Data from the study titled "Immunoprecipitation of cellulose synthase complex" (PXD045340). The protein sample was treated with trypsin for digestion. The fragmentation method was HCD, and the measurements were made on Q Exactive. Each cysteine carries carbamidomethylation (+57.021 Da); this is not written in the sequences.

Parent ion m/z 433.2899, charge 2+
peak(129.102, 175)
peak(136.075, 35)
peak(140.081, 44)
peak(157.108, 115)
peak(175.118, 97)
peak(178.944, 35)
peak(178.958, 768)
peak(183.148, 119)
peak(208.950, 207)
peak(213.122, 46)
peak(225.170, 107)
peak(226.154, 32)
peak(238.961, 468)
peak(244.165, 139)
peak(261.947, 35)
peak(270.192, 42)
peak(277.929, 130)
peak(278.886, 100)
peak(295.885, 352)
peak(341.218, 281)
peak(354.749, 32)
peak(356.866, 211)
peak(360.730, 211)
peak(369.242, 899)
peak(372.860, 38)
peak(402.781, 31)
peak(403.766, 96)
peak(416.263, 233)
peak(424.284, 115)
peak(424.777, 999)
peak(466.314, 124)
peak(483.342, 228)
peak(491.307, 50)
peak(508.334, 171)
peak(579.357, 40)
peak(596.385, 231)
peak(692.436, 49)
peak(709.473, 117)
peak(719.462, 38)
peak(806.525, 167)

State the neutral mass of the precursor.
M = (m/z − 1.00728) × 2 = 864.565 Da.

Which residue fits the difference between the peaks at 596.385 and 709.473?
The difference is 113.088, which corresponds to leucine or isoleucine (L/I), residue mass 113.084.

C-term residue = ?
K, that is, lysine.

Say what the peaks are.
y2+ +PK 244.17; y3+ +P 341.22; y5+ +VR 596.39; y6+ +I 709.47; b2+ +RI 270.19; b6+ 719.46; y1-H2O+ 129.10; y2-H2O+ 226.15; y5-NH3+ 579.36; b4-NH3+ 508.33; p-H2O++ 424.28; p-NH3++ 424.78; internal IVRP 466.31

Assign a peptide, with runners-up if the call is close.
1) RIVRPPK [98%]

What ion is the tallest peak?
For m/z 424.777, the assignment is p-NH3++: the whole peptide after loss of ammonia.

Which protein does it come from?
Small ribosomal subunit protein eS7z (RPS7A, Q9C514), residues 100 to 106.